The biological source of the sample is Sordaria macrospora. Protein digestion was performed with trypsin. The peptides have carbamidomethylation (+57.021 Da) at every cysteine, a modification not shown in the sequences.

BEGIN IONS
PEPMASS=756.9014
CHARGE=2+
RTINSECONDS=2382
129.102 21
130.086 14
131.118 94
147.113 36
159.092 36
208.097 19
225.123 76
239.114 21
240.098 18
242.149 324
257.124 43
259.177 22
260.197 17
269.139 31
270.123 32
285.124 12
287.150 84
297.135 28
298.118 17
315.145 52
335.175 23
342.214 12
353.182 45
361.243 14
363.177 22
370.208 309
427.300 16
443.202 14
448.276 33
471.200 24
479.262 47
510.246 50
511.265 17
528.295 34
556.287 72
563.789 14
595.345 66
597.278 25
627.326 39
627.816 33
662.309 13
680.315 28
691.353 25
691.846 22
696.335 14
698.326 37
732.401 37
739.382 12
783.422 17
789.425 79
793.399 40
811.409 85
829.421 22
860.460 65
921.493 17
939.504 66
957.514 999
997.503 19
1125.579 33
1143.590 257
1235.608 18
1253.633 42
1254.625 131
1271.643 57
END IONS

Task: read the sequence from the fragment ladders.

Precursor record: m/z 756.9014 | charge 2+ | neutral mass 1511.788 Da.

Start at 19.018 (water plus a proton) and follow the y series from the C-terminus:
y1 147.113: +128.095 = K
y2 260.197: +113.084 = L/I
y3 361.243: +101.046 = T
y4 448.276: +87.033 = S
y5 595.345: +147.069 = F
y6 732.401: +137.056 = H
y7 789.425: +57.024 = G
y8 860.460: +71.035 = A
y9 957.514: +97.054 = P
y10 1143.590: +186.076 = W
y11 1271.643: +128.053 = Q
The last y ion falls 241.15 short of MH+, which corresponds to possibly L/I + Q

b series, reading in from the N-terminus, initial value a proton (1.007):
b2 242.149: +241.142 = possibly L/I + Q
b3 370.208: +128.059 = Q
b4 556.287: +186.079 = W

Sequence with mass gaps: (241.142 Da)QWPAGHFSTLK. Any L could be I.

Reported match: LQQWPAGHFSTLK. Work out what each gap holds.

LQ weighs 241.143, for the gap of 241.142.
Peptide mass: 1511.788 Da (calculated).

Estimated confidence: 99%
Fragment annotation:
m/z 129.10: y1-H2O
m/z 130.09: y1-NH3
m/z 147.11: y1
m/z 159.09: immonium W
m/z 225.12: b2-NH3
m/z 242.15: b2
m/z 257.12: QQ internal
m/z 260.20: y2
m/z 287.15: QW-CO internal
m/z 315.15: QW internal
m/z 342.21: a3
m/z 353.18: b3-NH3
m/z 361.24: y3
m/z 363.18: PAGH internal
m/z 370.21: b3
m/z 443.20: QQW internal
m/z 448.28: y4
m/z 479.26: y9^2
m/z 510.25: PAGHF internal
m/z 528.30: a4
m/z 556.29: b4
m/z 563.79: y10-NH3^2
m/z 595.35: y5
m/z 597.28: PAGHFS internal
m/z 627.33: y11-H2O^2
m/z 627.82: y11-NH3^2
m/z 691.35: y12-H2O^2
m/z 691.85: y12-NH3^2
m/z 732.40: y6
m/z 789.43: y7
m/z 860.46: y8
m/z 939.50: y9-H2O
m/z 957.51: y9
m/z 1125.58: y10-H2O
m/z 1143.59: y10
m/z 1253.63: y11-H2O
m/z 1254.63: y11-NH3
m/z 1271.64: y11